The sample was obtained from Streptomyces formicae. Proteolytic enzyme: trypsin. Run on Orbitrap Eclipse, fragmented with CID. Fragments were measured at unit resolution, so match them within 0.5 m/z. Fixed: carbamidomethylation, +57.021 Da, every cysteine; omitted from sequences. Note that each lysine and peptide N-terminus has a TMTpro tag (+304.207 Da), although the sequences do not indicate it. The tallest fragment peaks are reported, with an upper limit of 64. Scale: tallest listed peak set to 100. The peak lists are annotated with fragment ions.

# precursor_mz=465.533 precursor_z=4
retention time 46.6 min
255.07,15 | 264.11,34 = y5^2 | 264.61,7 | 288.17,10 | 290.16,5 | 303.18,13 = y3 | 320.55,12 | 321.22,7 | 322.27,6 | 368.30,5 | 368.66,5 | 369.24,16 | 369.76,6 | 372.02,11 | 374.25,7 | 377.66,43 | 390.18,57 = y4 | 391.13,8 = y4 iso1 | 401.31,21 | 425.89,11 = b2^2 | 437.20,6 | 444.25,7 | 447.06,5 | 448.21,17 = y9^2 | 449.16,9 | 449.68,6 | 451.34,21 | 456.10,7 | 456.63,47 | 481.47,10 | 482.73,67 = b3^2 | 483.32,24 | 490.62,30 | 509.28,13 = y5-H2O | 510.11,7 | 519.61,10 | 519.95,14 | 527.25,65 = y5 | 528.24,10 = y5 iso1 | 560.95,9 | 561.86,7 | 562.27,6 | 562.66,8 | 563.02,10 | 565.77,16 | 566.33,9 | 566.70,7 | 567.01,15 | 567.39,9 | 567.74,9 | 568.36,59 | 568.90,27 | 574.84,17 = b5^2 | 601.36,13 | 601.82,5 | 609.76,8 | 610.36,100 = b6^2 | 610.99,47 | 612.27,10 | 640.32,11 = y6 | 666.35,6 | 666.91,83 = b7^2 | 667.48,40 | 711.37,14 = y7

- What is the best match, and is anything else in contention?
  KLNPSALHSGAR
Assignment confidence: firm

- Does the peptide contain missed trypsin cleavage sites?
  Uncut after K1; total 1.

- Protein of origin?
  Uncharacterized protein (KY5_4213, A0A291QBZ8), residues 606 to 617.

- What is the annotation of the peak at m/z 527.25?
  The ion y5 gives the peak at m/z 527.25; it corresponds to the last 5 residues (HSGAR), charge 1+.

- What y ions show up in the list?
  y3, y4, y5, y6, y7 and y9.